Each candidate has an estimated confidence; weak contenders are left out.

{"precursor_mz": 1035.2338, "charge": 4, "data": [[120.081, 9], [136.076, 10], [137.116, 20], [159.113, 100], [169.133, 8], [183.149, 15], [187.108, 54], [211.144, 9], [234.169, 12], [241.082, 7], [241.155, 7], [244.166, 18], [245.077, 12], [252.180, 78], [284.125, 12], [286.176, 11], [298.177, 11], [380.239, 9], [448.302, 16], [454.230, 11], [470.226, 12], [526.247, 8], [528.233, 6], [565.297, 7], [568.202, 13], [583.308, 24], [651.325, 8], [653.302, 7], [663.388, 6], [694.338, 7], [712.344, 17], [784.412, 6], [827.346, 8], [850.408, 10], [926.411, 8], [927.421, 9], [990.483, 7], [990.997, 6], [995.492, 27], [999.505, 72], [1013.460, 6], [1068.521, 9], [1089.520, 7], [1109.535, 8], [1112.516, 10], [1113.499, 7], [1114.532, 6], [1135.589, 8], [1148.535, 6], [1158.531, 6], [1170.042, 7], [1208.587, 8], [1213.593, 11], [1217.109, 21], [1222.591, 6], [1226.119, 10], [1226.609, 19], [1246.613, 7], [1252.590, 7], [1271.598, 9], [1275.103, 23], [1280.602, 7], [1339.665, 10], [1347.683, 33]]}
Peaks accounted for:
252.180,y2
448.302,y4
663.388,y6
1347.683,y12
999.505,y18(2+)
1170.042,y21(2+)
1275.103,y23(2+)
850.408,y23(3+)
187.108,b2
286.176,b3
568.202,b5
137.116,y1-H2O
234.169,y2-H2O
990.997,y18-NH3(2+)
1226.119,y23-H3PO4(2+)
470.226,b5-H3PO4
583.308,b6-H3PO4
712.344,b7-H3PO4
1112.516,b11-H3PO4
159.113,a2
183.149,internal PL-CO
211.144,internal PL
245.077,internal DE
298.177,internal PLS
380.239,internal VK(+8.01)GS
651.325,internal PPATHF
120.081,F immonium
1226.609,y23-H3PO4(2+) 13C
Proposed sequence: SVVS(+79.97)DLEADDVK(+8.01)GSVPLSSS(+79.97)PPATHFPDETEITNPVPK(+8.01) (60%) or SVVS(+79.97)DLEADDVK(+8.01)GSVPLS(+79.97)SSPPATHFPDETEITNPVPK(+8.01) (15%) or SVVS(+79.97)DLEADDVK(+8.01)GSVPLSS(+79.97)SPPATHFPDETEITNPVPK(+8.01) (10%)
Taxon: Homo sapiens
Precursor neutral mass: 4136.906 Da

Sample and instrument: Sample species: Homo sapiens. Which instrument? Orbitrap Fusion.